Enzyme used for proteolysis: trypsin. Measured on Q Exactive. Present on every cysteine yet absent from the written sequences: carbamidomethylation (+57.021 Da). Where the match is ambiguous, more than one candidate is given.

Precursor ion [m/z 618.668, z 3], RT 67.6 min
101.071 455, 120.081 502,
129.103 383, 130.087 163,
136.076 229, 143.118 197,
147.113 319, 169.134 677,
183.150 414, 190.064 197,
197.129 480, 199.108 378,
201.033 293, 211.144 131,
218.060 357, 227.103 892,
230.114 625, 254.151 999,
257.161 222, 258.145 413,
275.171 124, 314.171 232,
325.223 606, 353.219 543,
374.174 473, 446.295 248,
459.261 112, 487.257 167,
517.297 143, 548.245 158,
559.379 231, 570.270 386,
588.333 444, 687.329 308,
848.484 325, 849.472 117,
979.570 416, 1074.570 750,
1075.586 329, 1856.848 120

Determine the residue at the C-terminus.
K (lysine).

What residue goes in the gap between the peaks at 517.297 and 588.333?
That is a gap of 71.036, so it matches alanine (A) (residue mass 71.037).

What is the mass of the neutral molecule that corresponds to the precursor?
That works out to 1852.982 Da: (m/z − 1.00728) × 3.

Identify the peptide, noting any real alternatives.
GCPVGVPIPEFIAEIQK (0.99)

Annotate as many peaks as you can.
254.151 -> int. PVG, 1074.570 -> y9, 353.219 -> int. PVGV, 120.081 -> F immonium, 101.071 -> Q immonium, 588.333 -> y5, 258.145 -> y2-NH3, 570.270 -> b6, 129.103 -> y1-H2O, 218.060 -> b2, 848.484 -> y7, 147.113 -> y1, 687.329 -> int. PEFIAE, 314.171 -> int. IAE, 257.161 -> y2-H2O, 190.064 -> a2, 487.257 -> int. IPEF, 130.087 -> y1-NH3, 517.297 -> y4, 275.171 -> y2

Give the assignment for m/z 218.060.
The ion at m/z 218.060 is b2, corresponding to the first 2 residues (GC), charge 1+.

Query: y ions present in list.
y1, y2, y4, y5, y7 and y9.

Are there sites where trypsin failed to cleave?
There are none.

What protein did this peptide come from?
Oxidoreductase (gltA, S5ZM04, Treponema pedis), residues 90 to 106.